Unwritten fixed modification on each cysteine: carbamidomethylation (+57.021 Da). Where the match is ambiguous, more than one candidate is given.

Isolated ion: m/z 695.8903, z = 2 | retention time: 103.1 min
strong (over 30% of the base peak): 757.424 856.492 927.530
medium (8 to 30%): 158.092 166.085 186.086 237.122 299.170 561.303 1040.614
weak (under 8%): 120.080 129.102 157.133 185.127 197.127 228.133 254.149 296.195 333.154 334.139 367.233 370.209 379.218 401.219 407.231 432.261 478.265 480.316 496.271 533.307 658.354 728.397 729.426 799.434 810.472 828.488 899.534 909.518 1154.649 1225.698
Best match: KFGVEPVVAINAF [firm]
Monoisotopic mass: 1389.7656 Da
Error: +0.3 ppm
Intensity explained: 91%
Bonds covered: 9 of 12
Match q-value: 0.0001
Protein: Formate--tetrahydrofolate ligase (fhs, Q99TD2)
Precursor neutral mass: 1389.766 Da
Cleavage: one end was not made by the enzyme
Annotated peaks: 927.530 (b9); 856.492 (b8); 757.424 (b7); 1040.614 (b10); 561.303 (b5); 166.085 (y1); 186.086 (internal NA); 299.170 (internal AIN); 158.092 (internal NA-CO); 237.122 (y2); 1154.649 (b11); 367.233 (internal PVVA); 228.133 (internal IN); 1225.698 (b12); 729.426 (a7); 296.195 (internal PVV); 157.133 (internal AI-CO); 120.080 (immonium F); 432.261 (b4); 334.139 (y3-NH3); 185.127 (internal AI); 370.209 (b7-H2O++); 480.316 (internal PVVAI); 899.534 (a9); 333.154 (y3-H2O); 909.518 (b9-H2O); 658.354 (b6); 197.127 (internal PV); 533.307 (a5); 379.218 (b7++)

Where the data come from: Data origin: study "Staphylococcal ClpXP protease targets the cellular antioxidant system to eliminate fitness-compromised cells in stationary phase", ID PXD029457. The biological material was derived from Staphylococcus aureus. The enzyme used for digestion was trypsin. Measured on Orbitrap Fusion Lumos.